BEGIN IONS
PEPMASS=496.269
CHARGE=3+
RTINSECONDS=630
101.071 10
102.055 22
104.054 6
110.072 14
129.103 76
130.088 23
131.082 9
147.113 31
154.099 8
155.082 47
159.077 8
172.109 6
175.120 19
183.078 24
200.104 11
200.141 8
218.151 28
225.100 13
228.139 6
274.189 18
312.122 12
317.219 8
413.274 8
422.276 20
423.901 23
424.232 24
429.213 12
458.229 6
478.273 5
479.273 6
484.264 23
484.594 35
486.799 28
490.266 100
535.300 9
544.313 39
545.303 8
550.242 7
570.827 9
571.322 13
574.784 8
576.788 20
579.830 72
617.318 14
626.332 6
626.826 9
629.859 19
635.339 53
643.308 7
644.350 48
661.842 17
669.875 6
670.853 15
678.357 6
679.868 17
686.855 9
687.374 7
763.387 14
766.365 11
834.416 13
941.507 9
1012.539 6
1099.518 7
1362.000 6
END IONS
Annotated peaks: {"147.11": "y1 +K", "218.15": "y2 +A", "317.22": "y3 +V", "422.28": "y7^2", "486.80": "y8^2 +E", "544.31": "y9^2 +D", "579.83": "y10^2 +A", "644.35": "y11^2 +E", "679.87": "y12^2 +A", "200.10": "b2 +QA", "670.85": "b12^2", "129.10": "y1-H2O", "130.09": "y1-NH3", "200.14": "y2-H2O", "413.27": "y7-H2O^2", "535.30": "y9-H2O^2", "570.83": "y10-H2O^2", "571.32": "y10-NH3^2", "635.34": "y11-H2O^2", "183.08": "b2-NH3", "312.12": "b3-NH3", "576.79": "b10-H2O^2", "626.33": "b11-H2O^2", "661.84": "b12-H2O^2", "101.07": "a1", "172.11": "a2", "490.27": "precursor-H2O^3", "102.06": "Imm-E"}
Possible identities:
1. QAEADELREKVAK	99%
Chemical formula: C62H107N19O23; Bonds covered: 9 of 12; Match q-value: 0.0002; Protein's organism: Acididesulfobacillus acetoxydans; Order taken from the database: L7-K10

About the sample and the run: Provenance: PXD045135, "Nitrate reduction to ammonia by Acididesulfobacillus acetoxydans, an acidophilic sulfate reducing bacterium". The biological source of the sample is Acididesulfobacillus acetoxydans. Recorded for this sample: strain: DSM 29876; material: cells; medium: anoxic basal medium with glycerol and yeast extract; time: mid-exponential phase; treatment: nitrate as electron acceptor (20 mM nitrate). Digestion of the proteins employed trypsin. Instrument and fragmentation method: Orbitrap Exploris 480, HCD.